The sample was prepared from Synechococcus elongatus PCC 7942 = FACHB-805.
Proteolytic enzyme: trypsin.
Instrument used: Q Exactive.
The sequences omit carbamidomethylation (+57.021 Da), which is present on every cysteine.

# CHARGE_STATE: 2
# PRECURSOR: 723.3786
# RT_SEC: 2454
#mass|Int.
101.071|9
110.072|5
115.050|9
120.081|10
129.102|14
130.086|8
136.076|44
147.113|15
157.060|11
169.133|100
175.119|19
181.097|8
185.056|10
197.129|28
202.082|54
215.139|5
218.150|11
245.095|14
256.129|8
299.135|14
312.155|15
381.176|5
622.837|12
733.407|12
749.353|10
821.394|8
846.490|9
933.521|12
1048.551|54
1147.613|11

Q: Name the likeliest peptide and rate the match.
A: SNPVN[Deamidated]SITTAELAK
ID confidence: 99%

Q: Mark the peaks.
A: 169.133 is internal-PV-CO, 202.082 is b2, 1048.551 is y10, 197.129 is internal-PV, 147.113 is y1, 312.155 is internal-PVN[Deamidated], 129.102 is y1-H2O, 299.135 is b3, 733.407 is y7, 622.837 is y12²⁺, 933.521 is y9, 218.150 is y2, 1147.613 is y11, 185.056 is b2-NH3, 846.490 is y8, 130.086 is y1-NH3, 215.139 is internal-IT, 381.176 is b4-NH3

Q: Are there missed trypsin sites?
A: No.

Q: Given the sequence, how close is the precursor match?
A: The mass error is +1.2 ppm, as the calculated m/z is 723.3777.